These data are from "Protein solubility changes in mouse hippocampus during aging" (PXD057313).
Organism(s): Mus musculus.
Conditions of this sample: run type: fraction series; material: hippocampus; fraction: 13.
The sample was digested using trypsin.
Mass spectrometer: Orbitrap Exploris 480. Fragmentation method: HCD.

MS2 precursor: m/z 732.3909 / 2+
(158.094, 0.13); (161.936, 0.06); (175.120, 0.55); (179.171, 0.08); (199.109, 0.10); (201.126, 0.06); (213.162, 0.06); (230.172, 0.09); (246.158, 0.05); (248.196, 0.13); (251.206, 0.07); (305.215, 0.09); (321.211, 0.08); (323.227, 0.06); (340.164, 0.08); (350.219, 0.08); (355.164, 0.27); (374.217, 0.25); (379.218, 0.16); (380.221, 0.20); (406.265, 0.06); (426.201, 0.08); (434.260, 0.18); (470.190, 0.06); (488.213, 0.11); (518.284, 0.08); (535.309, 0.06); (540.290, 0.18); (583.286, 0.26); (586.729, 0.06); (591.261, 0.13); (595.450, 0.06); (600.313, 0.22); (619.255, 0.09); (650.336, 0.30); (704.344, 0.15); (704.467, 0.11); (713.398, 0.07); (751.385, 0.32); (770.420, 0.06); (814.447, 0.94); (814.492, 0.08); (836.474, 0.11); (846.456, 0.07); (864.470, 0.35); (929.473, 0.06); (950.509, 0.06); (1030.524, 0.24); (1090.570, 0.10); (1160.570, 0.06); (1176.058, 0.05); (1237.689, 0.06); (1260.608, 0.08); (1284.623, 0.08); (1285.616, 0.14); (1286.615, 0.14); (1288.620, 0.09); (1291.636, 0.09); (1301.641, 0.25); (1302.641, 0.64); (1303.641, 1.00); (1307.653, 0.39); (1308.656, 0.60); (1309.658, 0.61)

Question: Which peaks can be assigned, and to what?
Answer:
158.094 → y1-NH3
175.120 → y1
246.158 → y2
305.215 → intact tag
355.164 → int PEQ
374.217 → y3
406.265 → a1
426.201 → int PEQA
434.260 → b1
535.309 → b2
583.286 → y5-NH3
600.313 → y5
650.336 → b3
713.398 → y6
751.385 → b4
814.447 → y7
836.474 → a5
846.456 → b5-H2O
864.470 → b5
929.473 → y8
1030.524 → y9
1090.570 → b7

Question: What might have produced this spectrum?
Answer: [TMTpro]-ETDTLPEQAR
Reliability: 0.99
Other possibilities: none close

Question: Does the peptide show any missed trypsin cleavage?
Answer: None were missed.

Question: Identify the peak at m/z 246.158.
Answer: m/z 246.158 corresponds to y2, i.e. the last 2 residues (AR), charge 1+.

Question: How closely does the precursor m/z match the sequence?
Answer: Taking 732.3867 as the calculated m/z, the error equals +5.7 ppm.

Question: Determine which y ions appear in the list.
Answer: y1, y2, y3, y5, y6, y7, y8 and y9.